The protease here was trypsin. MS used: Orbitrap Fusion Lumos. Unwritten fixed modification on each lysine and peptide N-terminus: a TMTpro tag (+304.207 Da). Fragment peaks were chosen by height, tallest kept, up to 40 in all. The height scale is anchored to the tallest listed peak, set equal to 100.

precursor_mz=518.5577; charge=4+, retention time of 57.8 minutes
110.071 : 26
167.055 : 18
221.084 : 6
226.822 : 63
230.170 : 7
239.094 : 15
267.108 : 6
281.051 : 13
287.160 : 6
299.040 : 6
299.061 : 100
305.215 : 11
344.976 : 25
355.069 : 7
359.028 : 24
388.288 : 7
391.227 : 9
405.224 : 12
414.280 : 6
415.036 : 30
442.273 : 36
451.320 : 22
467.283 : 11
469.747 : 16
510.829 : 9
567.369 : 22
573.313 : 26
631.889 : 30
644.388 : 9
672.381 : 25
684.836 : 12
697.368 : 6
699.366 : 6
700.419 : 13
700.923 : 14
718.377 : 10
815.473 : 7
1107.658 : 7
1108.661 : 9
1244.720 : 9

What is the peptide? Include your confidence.
HMVHELVSNLRK [very high, 99%]

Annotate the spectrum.
y(1)+: 451.320
y(6)++: 510.829
y(7)++: 567.369
y(8)++: 631.889
y(9)++: 700.419
y(9)+++: 467.283
y(11)++: 815.473
b(1)+: 442.273
b(2)+: 573.313
b(2)++: 287.160
b(3)+: 672.381
b(4)++: 405.224
b(5)++: 469.747
a(1)+: 414.280
a(3)+: 644.388
H immonium: 110.071
intact tag: 305.215
y(9)++ isotope: 700.923

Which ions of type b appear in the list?
b1, b2, b3, b4 and b5.

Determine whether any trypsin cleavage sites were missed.
1 altogether: after R11.